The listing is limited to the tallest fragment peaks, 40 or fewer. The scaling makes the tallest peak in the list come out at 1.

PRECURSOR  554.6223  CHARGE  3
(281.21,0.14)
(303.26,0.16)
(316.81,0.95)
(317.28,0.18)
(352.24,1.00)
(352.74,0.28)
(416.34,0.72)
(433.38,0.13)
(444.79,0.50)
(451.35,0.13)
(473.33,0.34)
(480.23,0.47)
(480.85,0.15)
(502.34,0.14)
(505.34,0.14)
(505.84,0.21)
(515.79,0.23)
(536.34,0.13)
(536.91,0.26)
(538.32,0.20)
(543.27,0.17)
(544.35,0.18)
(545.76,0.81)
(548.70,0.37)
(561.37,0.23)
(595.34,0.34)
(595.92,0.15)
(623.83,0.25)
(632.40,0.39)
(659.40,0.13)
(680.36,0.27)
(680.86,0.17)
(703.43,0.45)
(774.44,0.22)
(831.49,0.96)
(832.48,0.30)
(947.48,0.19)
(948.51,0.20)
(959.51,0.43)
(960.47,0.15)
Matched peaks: 281.21 b(2)++, 303.26 y(2)+, 416.34 y(3)+, 433.38 b(1)+, 444.79 b(6)++, 473.33 y(4)+, 480.23 y(9)++, 502.34 b(7)++, 515.79 y(10)++, 544.35 y(5)+, 548.70 parent-H2O+++, 561.37 b(2)+, 595.34 b(9)++, 623.83 b(10)++, 632.40 b(3)+, 659.40 y(6)+, 680.36 b(11)++, 703.43 b(4)+, 774.44 y(7)+, 831.49 b(5)+ or y(8)+, 959.51 y(9)+, 960.47 y(9)+ iso1
Proposed sequence: [TMTpro]-QQAAQGDDAGLQR
Confidence: firm, 99%
Lower-ranked matches: none
Mods: a TMTpro tag on the N-terminus
Chemical formula: C61[13C]7H113N21[15N]2O25
Calculated mass: 1660.8454 Da
Share of listed intensity explained: 56%
Backbone bonds with an ion: 10 of 12
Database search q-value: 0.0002
Protein's organism: Homo sapiens
Measured neutral mass: 1660.845 Da
Residues whose order the peaks leave open: Q5-G6, Q12-R13

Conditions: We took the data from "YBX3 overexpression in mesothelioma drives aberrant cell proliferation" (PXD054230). The material is from Homo sapiens. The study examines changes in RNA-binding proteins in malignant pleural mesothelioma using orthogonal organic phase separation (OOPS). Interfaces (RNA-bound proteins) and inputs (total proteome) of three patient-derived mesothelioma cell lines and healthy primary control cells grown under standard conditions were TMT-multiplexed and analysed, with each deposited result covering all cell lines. Experimental condition: material: cultured cells; extract: OOPS interface (RNA-bound proteins); mixed conditions: mesothelioma patient-derived cell lines 7T, 8T, 13T and healthy primary control cells. Digestion: trypsin. For these measurements the instrument was Orbitrap Fusion Lumos and fragmentation was done by CID. MS2 resolution: low (0.5 m/z tolerance).